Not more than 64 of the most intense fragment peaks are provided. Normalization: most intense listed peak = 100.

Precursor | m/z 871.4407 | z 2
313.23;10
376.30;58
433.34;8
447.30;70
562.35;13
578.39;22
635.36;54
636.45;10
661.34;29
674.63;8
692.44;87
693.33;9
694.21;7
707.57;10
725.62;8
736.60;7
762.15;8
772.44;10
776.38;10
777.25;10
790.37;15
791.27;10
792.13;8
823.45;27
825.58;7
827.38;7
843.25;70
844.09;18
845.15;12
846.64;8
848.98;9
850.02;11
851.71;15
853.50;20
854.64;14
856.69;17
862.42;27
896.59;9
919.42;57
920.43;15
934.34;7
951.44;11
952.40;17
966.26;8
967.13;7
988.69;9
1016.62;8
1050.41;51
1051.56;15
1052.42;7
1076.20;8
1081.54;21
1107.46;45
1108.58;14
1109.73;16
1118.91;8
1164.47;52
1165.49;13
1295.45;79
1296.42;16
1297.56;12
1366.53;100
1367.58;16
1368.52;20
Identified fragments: 1366.53 -> b12+, 376.30 -> y1+, 919.42 -> y6+, 1164.47 -> y9+, 862.42 -> parent-H2O++, 823.45 -> b7+, 578.39 -> b4+, 952.40 -> b8+, 1367.58 -> b12+ 13C, 920.43 -> y6+ 13C, 790.37 -> y5+, 1165.49 -> y9+ 13C, 562.35 -> y3+, 772.44 -> y5-H2O+, 433.34 -> y2+, 934.34 -> b8-H2O+
Possible sequences:
  [+229.1629]-M[+15.9949]GGSASSQ[+0.9840]LDEGK[+229.1629]	99%
Formula: C65[13C]8H122N16[15N]2O28S; Mass error: +3.6 ppm; Share of listed intensity explained: 33%; Backbone bonds with an ion: 6 of 12; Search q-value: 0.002; Species: Mus musculus; Residues whose order the peaks leave open: M1-S4, A5-S7, L9-D10

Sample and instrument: Organism of origin: Mus musculus. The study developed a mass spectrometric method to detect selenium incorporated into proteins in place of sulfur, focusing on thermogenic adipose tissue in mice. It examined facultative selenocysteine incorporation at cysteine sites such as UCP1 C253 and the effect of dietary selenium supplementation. enzyme=trypsin. Spectra from LTQ Orbitrap Velos, fragmentation method CID. The fragment scans are low resolution (about ±0.5 m/z).